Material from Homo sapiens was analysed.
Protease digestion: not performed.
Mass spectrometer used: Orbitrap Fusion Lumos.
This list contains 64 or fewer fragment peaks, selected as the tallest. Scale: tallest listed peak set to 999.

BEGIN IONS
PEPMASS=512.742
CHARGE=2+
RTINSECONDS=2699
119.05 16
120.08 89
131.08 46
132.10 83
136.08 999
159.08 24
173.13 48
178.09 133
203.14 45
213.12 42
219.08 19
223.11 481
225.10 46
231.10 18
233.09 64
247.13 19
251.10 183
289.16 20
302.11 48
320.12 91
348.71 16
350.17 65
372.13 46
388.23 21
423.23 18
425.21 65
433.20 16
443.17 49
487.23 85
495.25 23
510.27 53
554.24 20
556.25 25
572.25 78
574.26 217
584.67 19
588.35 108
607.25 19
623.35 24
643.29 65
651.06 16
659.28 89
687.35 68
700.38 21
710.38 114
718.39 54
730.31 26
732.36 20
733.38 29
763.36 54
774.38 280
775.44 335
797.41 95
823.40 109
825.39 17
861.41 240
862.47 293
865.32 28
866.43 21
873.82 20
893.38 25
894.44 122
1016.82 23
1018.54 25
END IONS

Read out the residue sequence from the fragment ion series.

Converting the precursor at m/z 512.742 (2+) to neutral mass gives 1023.469 Da.

The y series goes from the C-terminus, and its starting value is water plus a proton (19.018):
y1 132.10: +113.08 = L/I
y2 203.14: +71.04 = A
y3 350.17: +147.03 = M(+15.99)
y4 487.23: +137.06 = H
y5 574.26: +87.03 = S
y6 687.35: +113.09 = L/I
y7 774.38: +87.03 = S
y8 861.41: +87.03 = S
Taking the last y ion from MH+ leaves 163.07 = Y

The b-ion series, read from the N-terminus, with a start of 1.007 (one proton):
b2 251.10: +250.09 = possibly C + F, or S + Y (order not shown)
b? 893.38: +642.28 = an unassigned stretch
Final b -> MH+ less water: 113.09 = L/I

Matched peptide: YSSISHM(ox)AL. Calculated mass: 1023.470 Da. These steps cannot tell L from I.

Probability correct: 99%
Fragment annotation:
- y1 +L, 132.10
- y2 +A, 203.14
- y3 +M(ox), 350.17
- y4 +H, 487.23
- y5 +S, 574.26
- y6 +I, 687.35
- y7 +S, 774.38
- y8 +S, 861.41
- b2 +YS, 251.10
- b8, 893.38
- y4-CH4SO, 423.23
- y5-CH4SO, 510.27
- y5-H2O, 556.25
- y6-CH4SO, 623.35
- y7-CH4SO, 710.38
- y8-CH4SO, 797.41
- b2-H2O, 233.09
- b3-H2O, 320.12
- a2, 223.11
- internal-M(ox)A, 219.08
- internal-SH, 225.10
- internal-SHM(ox), 372.13
- internal-SISH, 425.21
- internal-SHM(ox)A, 443.17
- imm Y, 136.08